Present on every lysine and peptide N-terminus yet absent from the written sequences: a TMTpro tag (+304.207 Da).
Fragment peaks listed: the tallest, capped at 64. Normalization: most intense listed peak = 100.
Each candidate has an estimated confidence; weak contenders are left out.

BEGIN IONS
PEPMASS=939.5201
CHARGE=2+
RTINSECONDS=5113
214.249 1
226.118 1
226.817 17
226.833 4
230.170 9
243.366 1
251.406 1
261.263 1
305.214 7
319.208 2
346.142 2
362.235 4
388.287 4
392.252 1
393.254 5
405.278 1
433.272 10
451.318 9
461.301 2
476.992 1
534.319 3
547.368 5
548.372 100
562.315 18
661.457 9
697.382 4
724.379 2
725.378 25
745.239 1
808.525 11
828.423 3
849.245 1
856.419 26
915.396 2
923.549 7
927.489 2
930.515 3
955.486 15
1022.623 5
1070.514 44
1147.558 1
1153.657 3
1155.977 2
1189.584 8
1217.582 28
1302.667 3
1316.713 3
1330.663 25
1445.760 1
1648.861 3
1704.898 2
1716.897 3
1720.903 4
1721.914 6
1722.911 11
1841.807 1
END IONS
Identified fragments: 451.318 -> y1+ +K; 548.372 -> y2+ +P; 661.457 -> y3+ +L; 808.525 -> y4+ +F; 923.549 -> y5+ +D; 1022.623 -> y6+ +V; 1153.657 -> y7+ +M; 1316.713 -> y8+ +Y; 1445.760 -> y9+ +E; 362.235 -> b1+ +G; 433.272 -> b2+ +A; 562.315 -> b3+ +E; 725.378 -> b4+ +Y; 856.419 -> b5+ +M; 955.486 -> b6+ +V; 1070.514 -> b7+ +D; 1217.582 -> b8+ +F; 1330.663 -> b9+ +L; 405.278 -> a2+; 534.319 -> a3+; 697.382 -> a4+; 828.423 -> a5+; 927.489 -> a6+; 1189.584 -> a8+; 1302.667 -> a9+; 930.515 -> p-H2O++; 346.142 -> int(MVD); 305.214 -> tag ion
Top hit: GAEYMVDFLPK
Estimated probability: 99%
Formula: C75[13C]14H138N14[15N]4O23S; Share of listed intensity explained: 80%; Backbone bonds with an ion: 10 of 10; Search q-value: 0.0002; Observed mass: 1877.026 Da; Order not shown by the fragments: none

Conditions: Protein digestion was performed with trypsin. Instrument | Orbitrap Fusion Lumos.